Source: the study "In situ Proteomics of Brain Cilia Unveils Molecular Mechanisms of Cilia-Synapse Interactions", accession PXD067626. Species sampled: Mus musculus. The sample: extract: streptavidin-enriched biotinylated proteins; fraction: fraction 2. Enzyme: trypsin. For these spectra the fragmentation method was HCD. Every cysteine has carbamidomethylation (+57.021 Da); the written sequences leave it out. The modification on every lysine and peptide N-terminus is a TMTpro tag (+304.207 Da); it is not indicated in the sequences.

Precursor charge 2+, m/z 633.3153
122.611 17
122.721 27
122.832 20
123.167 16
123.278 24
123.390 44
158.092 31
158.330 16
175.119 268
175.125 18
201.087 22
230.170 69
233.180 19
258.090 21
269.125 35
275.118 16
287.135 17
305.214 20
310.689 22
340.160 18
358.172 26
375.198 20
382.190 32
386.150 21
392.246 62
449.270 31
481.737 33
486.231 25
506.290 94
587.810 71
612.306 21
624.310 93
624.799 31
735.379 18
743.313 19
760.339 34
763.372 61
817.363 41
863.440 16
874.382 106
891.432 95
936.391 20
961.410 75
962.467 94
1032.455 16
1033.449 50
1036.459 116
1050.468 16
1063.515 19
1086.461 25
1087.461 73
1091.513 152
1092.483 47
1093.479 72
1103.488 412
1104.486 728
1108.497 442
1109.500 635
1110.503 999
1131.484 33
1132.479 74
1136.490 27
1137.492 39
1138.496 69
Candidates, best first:
1) SGGPCQAER	very high
PTMs: only the fixed ones
Formula: C44[13C]7H85N15[15N]2O18S
Monoisotopic mass: 1264.6155 Da
Mass error: +0.5 ppm
Explained intensity: 24%
Backbone bonds with an ion: 7 of 8
From protein: Neurexin-2 (Nrxn2, E9Q7X7)
Location: 1473-1481
Residues whose order the peaks leave open: P4-C5
Peaks accounted for: 175.119 is y1, 1091.513 is b8, 874.382 is y8, 891.432 is b6, 506.290 is b3, 962.467 is b7, 624.310 is p-H2O++, 392.246 is b1, 763.372 is b5, 817.363 is y7, 760.339 is y6, 158.092 is y1-NH3, 624.799 is p-NH3++, 449.270 is b2, 358.172 is y3-NH3, 486.231 is y4-NH3, 386.150 is PCQ internal, 305.214 is cleaved tag, 375.198 is y3, 1063.515 is a8, 743.313 is y6-NH3, 735.379 is a5, 287.135 is y2-NH3, 863.440 is a6